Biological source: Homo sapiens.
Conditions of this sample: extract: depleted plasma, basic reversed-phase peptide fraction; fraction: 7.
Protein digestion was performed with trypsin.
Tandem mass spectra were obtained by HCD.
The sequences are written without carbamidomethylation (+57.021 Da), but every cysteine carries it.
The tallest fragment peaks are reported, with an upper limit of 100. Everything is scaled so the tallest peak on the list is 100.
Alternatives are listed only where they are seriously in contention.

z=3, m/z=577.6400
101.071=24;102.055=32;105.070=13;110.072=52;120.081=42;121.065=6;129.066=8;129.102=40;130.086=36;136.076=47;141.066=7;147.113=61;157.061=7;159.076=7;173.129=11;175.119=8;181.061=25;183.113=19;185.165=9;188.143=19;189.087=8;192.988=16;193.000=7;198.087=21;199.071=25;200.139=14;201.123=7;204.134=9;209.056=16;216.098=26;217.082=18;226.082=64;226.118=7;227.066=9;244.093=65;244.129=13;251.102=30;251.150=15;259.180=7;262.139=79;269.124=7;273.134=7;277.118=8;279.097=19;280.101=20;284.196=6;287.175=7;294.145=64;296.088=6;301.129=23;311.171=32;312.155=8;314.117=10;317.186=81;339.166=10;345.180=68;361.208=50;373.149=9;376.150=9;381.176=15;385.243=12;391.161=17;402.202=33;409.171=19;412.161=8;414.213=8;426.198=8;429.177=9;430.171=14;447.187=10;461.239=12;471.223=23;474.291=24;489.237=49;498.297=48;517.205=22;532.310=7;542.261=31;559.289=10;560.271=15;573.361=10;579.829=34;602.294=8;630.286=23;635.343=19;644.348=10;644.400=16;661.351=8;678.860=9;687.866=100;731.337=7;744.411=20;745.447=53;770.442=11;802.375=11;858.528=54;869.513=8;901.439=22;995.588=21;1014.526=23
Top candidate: ENISEYHLTAVIVDK
Est. probability: 0.90
Modified residues: none
Chemical formula: C77H123N19O26
Calculated monoisotopic mass: 1729.8887 Da
Error: +5.5 ppm
Share of listed intensity explained: 54%
Bonds covered: 13 of 14
Order not fixed by the main ion series: E1-N2
Assignments:
- y1, 147.113
- y2, 262.139
- y3, 361.208
- y4, 474.291
- y5, 573.361
- y6, 644.400
- y7, 745.447
- y8, 858.528
- y9, 995.588
- y9^2+, 498.297
- y10^2+, 579.829
- y11^2+, 644.348
- y12^2+, 687.866
- y13^2+, 744.411
- b2, 244.093
- y1-H2O, 129.102
- y1-NH3, 130.086
- y2-H2O, 244.129
- y11-H2O^2+, 635.343
- y12-H2O^2+, 678.860
- b2-H2O, 226.082
- b2-NH3, 227.066
- b3-H2O, 339.166
- b4-H2O, 426.198
- a1, 102.055
- a2, 216.098
- int. IS-CO, 173.129
- int. IS-H2O, 183.113
- int. SE-CO, 189.087
- int. SE-H2O, 199.071
- int. IS, 201.123
- int. SE, 217.082
- int. HL, 251.150
- int. YH-CO, 273.134
- int. AVI, 284.196
- int. YH, 301.129
- int. LTAV, 385.243
- int. EYH-H2O, 412.161
- int. YHL, 414.213
- int. EYH, 430.171
- int. SEYH, 517.205
- imm H, 110.072
- imm Y, 136.076